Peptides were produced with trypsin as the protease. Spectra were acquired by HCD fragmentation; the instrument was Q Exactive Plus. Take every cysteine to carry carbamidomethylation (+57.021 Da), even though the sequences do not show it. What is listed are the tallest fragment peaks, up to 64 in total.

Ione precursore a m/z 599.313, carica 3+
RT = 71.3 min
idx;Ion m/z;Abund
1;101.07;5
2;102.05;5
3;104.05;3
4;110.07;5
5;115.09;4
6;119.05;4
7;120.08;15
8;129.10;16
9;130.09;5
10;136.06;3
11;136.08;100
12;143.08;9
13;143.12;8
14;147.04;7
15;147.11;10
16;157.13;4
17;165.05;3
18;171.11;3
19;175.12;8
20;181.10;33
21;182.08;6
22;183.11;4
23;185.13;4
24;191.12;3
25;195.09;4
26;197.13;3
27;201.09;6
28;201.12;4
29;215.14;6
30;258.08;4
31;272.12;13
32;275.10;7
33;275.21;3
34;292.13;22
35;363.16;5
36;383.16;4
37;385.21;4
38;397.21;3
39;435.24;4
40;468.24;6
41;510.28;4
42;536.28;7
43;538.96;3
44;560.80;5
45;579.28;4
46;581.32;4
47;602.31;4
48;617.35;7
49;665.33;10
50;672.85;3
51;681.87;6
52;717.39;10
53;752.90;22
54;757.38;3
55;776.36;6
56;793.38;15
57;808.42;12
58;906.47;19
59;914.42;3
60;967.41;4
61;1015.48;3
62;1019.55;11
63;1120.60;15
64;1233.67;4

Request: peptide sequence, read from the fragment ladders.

Neutral precursor mass: 1794.917 Da, from m/z 599.313 at charge 3+.

From the C-terminus, the y series, with water plus one proton (19.018) as its origin:
y1 147.11: +128.09 = K
y2 275.21: +128.10 = K
y3 435.24: +160.03 = C(+57.02)
y4 536.28: +101.04 = T
y5 665.33: +129.05 = E
y6 793.38: +128.05 = Q
y7 906.47: +113.09 = L/I
y8 1019.55: +113.08 = L/I
y9 1120.60: +101.05 = T
From the last y ion to the whole peptide (MH+): 675.32 = a gap that this step does not resolve

b series, N-terminal residue first, counted from a proton (1.007):
b2 292.13: +291.12 = maybe Q + Y; order not shown
b3 363.16: +71.03 = A

Between the cleavages of b 363.16 and y 1120.60, by the precursor mass: 313.17 = a gap that this step does not resolve

So far the sequence reads {291.12}A{313.17}TLLQETCKK, with masses in place of the unread parts. Each L may be isoleucine.

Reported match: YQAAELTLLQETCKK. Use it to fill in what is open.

YQ weighs 291.122, for the gap of 291.12.
AEL weighs 313.164, for the gap of 313.17.
Peptide mass: 1794.919 Da (calculated).

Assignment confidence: 99%
Interpreted peaks:
mz,ion
101.07,Imm-Q
102.05,Imm-E
115.09,int. AA-CO
129.10,y1-H2O+
130.09,y1-NH3+
136.08,Imm-Y
143.08,int. AA
147.11,y1+
197.13,int. LT-H2O
201.09,int. AE
215.14,int. LT
272.12,int. AAE
275.10,b2-NH3+
275.21,y2+
292.13,b2+
363.16,b3+
385.21,int. AAEL
435.24,y3+
510.28,y8++
536.28,y4+
560.80,y9++
617.35,y10++
665.33,y5+
672.85,y11-H2O++
681.87,y11++
717.39,y12++
752.90,y13++
776.36,y6-NH3+
793.38,y6+
808.42,y14-NH3++
906.47,y7+
1019.55,y8+
1120.60,y9+